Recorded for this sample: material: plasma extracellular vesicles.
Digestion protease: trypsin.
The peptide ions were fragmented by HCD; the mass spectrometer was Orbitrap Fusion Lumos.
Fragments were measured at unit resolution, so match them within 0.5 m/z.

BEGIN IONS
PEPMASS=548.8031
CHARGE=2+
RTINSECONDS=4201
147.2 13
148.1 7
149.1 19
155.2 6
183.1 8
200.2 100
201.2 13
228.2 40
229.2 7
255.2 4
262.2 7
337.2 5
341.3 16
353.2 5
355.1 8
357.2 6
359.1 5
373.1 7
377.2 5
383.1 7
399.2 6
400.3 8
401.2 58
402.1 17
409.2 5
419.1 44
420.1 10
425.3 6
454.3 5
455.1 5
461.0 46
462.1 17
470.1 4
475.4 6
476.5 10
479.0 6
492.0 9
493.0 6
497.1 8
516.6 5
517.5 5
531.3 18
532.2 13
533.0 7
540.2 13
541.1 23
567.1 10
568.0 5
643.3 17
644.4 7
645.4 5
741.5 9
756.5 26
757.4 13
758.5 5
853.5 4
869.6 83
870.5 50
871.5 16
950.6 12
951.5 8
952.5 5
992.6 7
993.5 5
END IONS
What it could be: unknown